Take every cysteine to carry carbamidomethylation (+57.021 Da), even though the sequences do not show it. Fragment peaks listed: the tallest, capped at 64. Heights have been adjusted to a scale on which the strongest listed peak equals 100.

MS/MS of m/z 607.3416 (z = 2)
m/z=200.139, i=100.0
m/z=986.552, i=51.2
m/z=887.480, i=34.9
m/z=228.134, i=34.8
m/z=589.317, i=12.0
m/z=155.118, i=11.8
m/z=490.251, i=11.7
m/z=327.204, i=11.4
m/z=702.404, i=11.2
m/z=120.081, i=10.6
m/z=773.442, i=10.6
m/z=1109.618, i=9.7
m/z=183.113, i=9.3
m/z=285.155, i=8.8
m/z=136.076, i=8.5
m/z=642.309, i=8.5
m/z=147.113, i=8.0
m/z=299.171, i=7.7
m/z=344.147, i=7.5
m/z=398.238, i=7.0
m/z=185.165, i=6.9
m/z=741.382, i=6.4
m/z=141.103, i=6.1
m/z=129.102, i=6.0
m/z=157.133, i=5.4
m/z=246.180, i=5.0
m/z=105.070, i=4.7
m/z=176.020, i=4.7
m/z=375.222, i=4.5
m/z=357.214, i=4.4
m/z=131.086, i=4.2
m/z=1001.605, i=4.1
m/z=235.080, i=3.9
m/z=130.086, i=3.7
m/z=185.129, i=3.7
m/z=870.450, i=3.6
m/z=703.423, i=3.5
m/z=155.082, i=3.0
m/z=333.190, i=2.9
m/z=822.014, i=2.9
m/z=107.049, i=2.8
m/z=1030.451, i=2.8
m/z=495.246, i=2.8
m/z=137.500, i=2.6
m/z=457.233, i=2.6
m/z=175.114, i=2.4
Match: NIVNALVDEVK, near certain
Molecular formula: C53H92N14O18
Precursor mass error: -2.3 ppm
Explained intensity: 73%
Protein match: D-lactate dehydrogenase [cytochrome] 1, mitochondrial (DLD1, P32891)
Observed mass: 1212.669 Da
Cleavage: one end was not made by the enzyme
Order taken from the database: N1-I2
Assignments: a2 (200.139) | y9 (986.552) | y8 (887.480) | b2 (228.134) | y5 (589.317) | y4 (490.251) | b3 (327.204) | y6 (702.404) | y7 (773.442) | int. VNA (285.155) | y1 (147.113) | int. NAL (299.171) | int. VDE (344.147) | int. IVNA (398.238) | y1-H2O (129.102) | int. AL-CO (157.133) | y2 (246.180) | y3 (375.222) | y3-H2O (357.214) | y1-NH3 (130.086) | int. AL (185.129) | y8-NH3 (870.450)

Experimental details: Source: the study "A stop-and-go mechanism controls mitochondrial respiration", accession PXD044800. The sample under study is from Saccharomyces cerevisiae. The sample: material: mitochondria. The proteins underwent trypsin digestion. The spectra were recorded on Orbitrap Exploris 480.